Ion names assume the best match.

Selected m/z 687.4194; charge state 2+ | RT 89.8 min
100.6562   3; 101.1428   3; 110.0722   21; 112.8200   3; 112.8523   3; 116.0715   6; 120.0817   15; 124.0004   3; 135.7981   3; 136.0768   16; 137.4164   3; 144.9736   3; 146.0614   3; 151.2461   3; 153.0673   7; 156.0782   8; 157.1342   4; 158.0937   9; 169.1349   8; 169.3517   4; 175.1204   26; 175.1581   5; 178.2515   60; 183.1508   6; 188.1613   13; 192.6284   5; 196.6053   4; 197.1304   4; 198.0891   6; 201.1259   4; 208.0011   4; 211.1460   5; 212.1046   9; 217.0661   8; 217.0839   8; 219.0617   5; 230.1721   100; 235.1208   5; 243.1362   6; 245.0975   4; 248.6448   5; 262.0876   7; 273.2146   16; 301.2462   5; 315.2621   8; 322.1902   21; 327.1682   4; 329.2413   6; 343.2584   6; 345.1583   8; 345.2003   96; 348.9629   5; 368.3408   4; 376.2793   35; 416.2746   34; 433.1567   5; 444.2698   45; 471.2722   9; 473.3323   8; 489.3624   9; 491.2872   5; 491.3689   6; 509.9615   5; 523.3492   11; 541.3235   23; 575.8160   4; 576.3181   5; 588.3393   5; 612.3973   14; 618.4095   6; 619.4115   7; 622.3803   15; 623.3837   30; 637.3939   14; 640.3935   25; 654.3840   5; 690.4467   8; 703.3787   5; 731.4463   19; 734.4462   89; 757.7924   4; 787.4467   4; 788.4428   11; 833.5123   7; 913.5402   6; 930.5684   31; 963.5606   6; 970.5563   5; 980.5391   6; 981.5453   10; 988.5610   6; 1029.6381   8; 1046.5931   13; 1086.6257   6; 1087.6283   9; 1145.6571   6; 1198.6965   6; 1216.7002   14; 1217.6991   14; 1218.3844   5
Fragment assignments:
ion	m/z
imm F	120.0817
whole tag	230.1721
b1	345.2003
y1	376.2793
a2	416.2746
b2	444.2698
y2	523.3492
b3	541.3235
a4	612.3973
b4-H2O	622.3803
y3	637.3939
b4	640.3935
y4	734.4462
y5	833.5123
y6-NH3	913.5402
y6	930.5684
y7	1029.6381
Leading candidate: (tmt)-DVPVPNFK(tmt) - almost certain, 99%
Modifications: a TMT 6/10/11-plex tag on the N-terminus and a TMT 6/10/11-plex tag on K8
Formula: C59[13C]8H106N12[15N]2O16
Precursor mass error: +8.9 ppm
Share of listed intensity explained: 46%
Bond coverage: 7 of 7
Protein: DUF3800 domain-containing protein (Dhaf_2004, B8FRC6)
Residues: 102-109
Species: Desulfitobacterium hafniense
Order taken from the database: none

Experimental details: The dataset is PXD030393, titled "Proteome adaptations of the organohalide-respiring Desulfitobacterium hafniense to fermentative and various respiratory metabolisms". The analysed material came from Desulfitobacterium hafniense DCB-2. Conditions of this sample: strain: DCB-2; material: cells; extract: OFF-Gel peptide fraction; fraction: 05. The sample was digested using trypsin. MS instrument: Orbitrap Fusion Lumos | fragmentation: HCD.